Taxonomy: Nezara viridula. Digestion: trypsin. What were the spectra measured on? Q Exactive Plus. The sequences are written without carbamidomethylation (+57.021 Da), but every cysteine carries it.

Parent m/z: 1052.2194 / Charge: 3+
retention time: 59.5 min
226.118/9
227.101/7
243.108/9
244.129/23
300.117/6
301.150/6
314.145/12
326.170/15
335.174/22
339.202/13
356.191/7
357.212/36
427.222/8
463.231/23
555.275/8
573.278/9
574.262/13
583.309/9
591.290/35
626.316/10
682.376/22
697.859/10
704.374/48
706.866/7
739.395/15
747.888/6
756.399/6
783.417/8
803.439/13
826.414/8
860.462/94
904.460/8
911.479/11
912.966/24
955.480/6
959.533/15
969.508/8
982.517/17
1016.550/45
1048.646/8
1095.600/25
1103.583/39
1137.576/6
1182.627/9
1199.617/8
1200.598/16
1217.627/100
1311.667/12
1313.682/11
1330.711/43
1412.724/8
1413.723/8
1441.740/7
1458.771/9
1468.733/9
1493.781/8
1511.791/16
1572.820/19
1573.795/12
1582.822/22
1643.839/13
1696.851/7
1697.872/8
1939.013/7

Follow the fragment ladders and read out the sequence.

Given a precursor m/z of 1052.2194 and a charge of 3+, the neutral mass equals 3153.636 Da.

y series, reading in from the C-terminus, initial value water plus a proton (19.018):
y? 335.174: +316.156 = a stretch of undetermined residues
y? 463.231: +128.057 = Q
y? 591.290: +128.059 = Q
y? 704.374: +113.084 = L/I
y? 803.439: +99.065 = V
y? 860.462: +57.023 = G
y? 959.533: +99.071 = V
y? 1016.550: +57.017 = G
y? 1103.583: +87.033 = S
y? 1217.627: +114.044 = N
y? 1330.711: +113.084 = L/I
y? 1458.771: +128.060 = Q
y? 1572.820: +114.049 = N
y? 1643.839: +71.019 = A
Remaining mass between the last y ion and MH+: 1510.80 = a stretch of undetermined residues

Reading the b ions from the N-terminus, with a proton (1.007) as the start:
b2 244.129: +243.122 = a gap consistent with D + K, or R + S
b3 357.212: +113.083 = L/I
b5 583.309: +226.097 = a gap consistent with E + P
b6 682.376: +99.067 = V
b7 783.417: +101.041 = T
b8 911.479: +128.062 = Q
b9 982.517: +71.038 = A
b10 1095.600: +113.083 = L/I
b11 1182.627: +87.027 = S
b12 1311.667: +129.040 = E
b13 1412.724: +101.057 = T
b14 1511.791: +99.067 = V
b15 1582.822: +71.031 = A

These singly charged ions give only part of the sequence: {243.122}L{226.097}VTQALSETVANQLNSGVGVLQQ{316.156}. Each L may be isoleucine.

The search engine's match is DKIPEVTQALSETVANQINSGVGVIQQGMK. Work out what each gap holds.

- DK: calculated 243.122, observed 243.122
- PE: calculated 226.095, observed 226.097
- GMK: calculated 316.157, observed 316.156
Whole peptide: calculated 3153.634 Da, measured 3153.636.

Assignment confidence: 0.99
Ion assignments: 1217.627: y12+, 860.462: y8+, 704.374: y6+, 1016.550: y10+, 1330.711: y13+, 1103.583: y11+, 357.212: b3+, 591.290: y5+, 1095.600: b10+, 912.966: b17++, 244.129: b2+, 463.231: y4+, 1582.822: b15+, 335.174: y3+, 682.376: b6+, 1572.820: y15+, 982.517: b9+, 1200.598: y12-NH3+, 1511.791: b14+, 959.533: y9+, 326.170: PEV internal, 339.202: b3-H2O+, 1643.839: y16+, 803.439: y7+, 574.262: y5-NH3+, 1311.667: b12+, 314.145: ANQ internal, 911.479: b8+, 1313.682: y13-NH3+, 626.316: PEVTQA internal, 697.859: b13-H2O++, 583.309: b5+, 1182.627: b11+, 1458.771: y14+, 243.108: NQ internal, 226.118: b2-H2O+, 783.417: b7+, 1413.723: b13+ iso1, 904.460: b17-NH3++, 1412.724: b13+, 555.275: PEVTQ internal, 1493.781: b14-H2O+, 969.508: b18++, 1199.617: y12-H2O+, 227.101: b2-NH3+, 1441.740: y14-NH3+, 706.866: b13++, 356.191: NQI internal, 756.399: b14++, 301.150: TQA internal, 747.888: b14-NH3++